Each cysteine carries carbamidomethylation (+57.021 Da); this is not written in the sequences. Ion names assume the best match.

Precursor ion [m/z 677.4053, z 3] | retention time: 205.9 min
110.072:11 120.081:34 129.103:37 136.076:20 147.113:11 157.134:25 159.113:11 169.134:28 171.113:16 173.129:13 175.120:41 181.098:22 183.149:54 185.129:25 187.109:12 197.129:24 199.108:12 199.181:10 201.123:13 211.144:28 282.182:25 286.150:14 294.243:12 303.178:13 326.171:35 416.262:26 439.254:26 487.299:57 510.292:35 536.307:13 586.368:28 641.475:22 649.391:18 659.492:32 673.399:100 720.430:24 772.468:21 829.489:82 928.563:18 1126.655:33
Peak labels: 175.120 y1 | 303.178 y2 | 416.262 y3 | 487.299 y4 | 586.368 y5 | 673.399 y6 | 772.468 y7 | 829.489 y8 | 928.563 y9 | 1126.655 y11 | 185.129 b2 | 282.182 b3 | 720.430 b7 | 286.150 y2-17 | 157.134 a2 | 159.113 internal VS-28 | 169.134 internal PV-28 | 171.113 internal VA | 173.129 internal TV-28 | 181.098 internal PT-18 | 183.149 internal PI-28 | 187.109 internal VS | 197.129 internal PV | 199.108 internal PT | 201.123 internal TV | 211.144 internal PI | 326.171 internal PVE | 439.254 internal IPVE | 510.292 internal PVELA | 536.307 internal PIPVE | 649.391 internal PIPVEL
Suggested sequence: LAPIPVELAPTVGVSVALQR (99%)
Modifications: none
Mass error: +0.3 ppm
Explained intensity: 83%
Protein's organism: Homo sapiens
Measured neutral mass: 2029.194 Da
Residues whose order the peaks leave open: L1-A2, I4-E7, L8-A9, P10-T11

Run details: Source organism: Homo sapiens. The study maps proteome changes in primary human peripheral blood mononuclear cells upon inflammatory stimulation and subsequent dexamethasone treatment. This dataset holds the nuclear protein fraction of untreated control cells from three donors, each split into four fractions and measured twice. Experimental condition: material: peripheral blood mononuclear cells; treatment: untreated control; extract: nuclear proteins; method: Q Exactive LC-MS/MS. For digestion, trypsin was used. How were the ions fragmented? By HCD.